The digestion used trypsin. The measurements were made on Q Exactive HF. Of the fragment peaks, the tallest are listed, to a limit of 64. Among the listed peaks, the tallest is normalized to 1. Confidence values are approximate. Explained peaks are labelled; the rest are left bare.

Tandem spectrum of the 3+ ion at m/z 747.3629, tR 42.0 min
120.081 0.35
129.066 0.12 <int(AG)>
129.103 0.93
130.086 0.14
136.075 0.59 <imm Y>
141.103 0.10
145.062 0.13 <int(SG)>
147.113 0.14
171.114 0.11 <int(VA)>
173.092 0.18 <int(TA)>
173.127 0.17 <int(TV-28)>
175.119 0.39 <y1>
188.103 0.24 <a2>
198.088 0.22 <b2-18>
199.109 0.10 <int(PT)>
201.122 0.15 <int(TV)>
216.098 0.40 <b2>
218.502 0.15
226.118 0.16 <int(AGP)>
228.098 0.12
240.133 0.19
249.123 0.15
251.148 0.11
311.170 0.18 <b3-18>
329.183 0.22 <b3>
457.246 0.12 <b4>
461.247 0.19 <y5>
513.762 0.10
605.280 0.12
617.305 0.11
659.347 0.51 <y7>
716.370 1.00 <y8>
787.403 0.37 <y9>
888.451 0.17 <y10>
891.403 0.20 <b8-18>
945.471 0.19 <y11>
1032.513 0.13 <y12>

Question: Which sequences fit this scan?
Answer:
#1 NTLQSTYTVAESGTAGPTGGATR [99%]

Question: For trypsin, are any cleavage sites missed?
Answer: None.

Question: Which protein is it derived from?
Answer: PNPLA domain-containing protein (ALT_4224, A0AAN4PIR6, Aspergillus lentulus), residues 96 to 118; number of other genes with the same peptide: 3.

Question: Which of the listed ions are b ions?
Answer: b2, b3 and b4.

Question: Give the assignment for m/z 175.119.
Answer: m/z 175.119 is y1: the last residue (R), charge 1+.